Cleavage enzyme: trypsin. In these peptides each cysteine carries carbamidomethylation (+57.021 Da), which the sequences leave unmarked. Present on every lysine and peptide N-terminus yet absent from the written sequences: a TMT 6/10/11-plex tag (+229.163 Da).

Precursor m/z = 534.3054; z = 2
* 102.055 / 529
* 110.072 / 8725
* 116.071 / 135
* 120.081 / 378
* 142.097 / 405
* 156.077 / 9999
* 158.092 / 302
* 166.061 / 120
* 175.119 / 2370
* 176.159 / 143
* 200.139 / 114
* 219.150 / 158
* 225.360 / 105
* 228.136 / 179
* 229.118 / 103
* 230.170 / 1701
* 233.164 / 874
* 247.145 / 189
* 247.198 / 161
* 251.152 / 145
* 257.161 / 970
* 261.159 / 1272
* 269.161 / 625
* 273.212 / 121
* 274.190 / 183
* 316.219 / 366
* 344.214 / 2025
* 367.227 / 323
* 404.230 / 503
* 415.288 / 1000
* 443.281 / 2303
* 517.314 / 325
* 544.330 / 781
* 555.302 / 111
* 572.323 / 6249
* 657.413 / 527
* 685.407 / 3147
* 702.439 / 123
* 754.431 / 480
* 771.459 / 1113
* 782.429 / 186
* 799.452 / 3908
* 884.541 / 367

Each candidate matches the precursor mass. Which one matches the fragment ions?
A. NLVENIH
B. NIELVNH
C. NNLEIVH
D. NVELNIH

Answer: D (NVELNIH). For the b and y ions, the match counts are 5 for A, 2 for B, 2 for C and 7 for D.

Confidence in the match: 0.99
Marked peaks: {"y1": 156.077, "y2": 269.161, "b1": 344.214, "b2": 443.281, "b3": 572.323, "b4": 685.407, "b5": 799.452, "y2-18": 251.152, "b3-17": 555.302, "b5-17": 782.429, "a1": 316.219, "a2": 415.288, "a3": 544.330, "a4": 657.413, "a5": 771.459, "int. LN-28": 200.139, "int. LN": 228.136, "int. VE": 229.118, "immonium E": 102.055, "immonium H": 110.072, "tag ion": 230.170}